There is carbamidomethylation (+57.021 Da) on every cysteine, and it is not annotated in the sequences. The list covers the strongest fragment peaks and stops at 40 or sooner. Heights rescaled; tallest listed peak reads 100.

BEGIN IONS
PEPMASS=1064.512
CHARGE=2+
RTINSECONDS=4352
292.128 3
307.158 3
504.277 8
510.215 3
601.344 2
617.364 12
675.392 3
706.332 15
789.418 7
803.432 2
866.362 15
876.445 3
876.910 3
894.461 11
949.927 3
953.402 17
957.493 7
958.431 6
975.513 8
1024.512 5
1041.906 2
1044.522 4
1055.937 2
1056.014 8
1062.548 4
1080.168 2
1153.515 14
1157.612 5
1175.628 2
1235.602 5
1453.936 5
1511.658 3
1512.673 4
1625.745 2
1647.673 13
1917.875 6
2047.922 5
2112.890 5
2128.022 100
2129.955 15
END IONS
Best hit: VIYQIGDSVSLSCPVGM[+15.9949]MR
Certainty: 50%
Runners-up: VIYQIGDSVSLSCPVGMM[+15.9949]R (prob. 50%)
These differ only in where the modification sits.
Identified fragments (top candidate):
ion	m/z
y4	510.215
y6	706.332
y7	866.362
y8	953.402
y10	1153.515
y14	1511.658
y16^2	876.910
y17^2	958.431
b4	504.277
b5	617.364
b7	789.418
b8	876.445
b9	975.513
b10	1062.548
b11	1175.628
y17-NH3^2	949.927
b9-H2O	957.493
b10-H2O	1044.522
b11-H2O	1157.612
prec-NH3^2	1056.014
prec	2128.022
internal YQ	292.128
y14 13C	1512.673

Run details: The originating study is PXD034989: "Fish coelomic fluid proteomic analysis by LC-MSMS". The enzyme used for digestion was trypsin. Run on timsTOF Pro.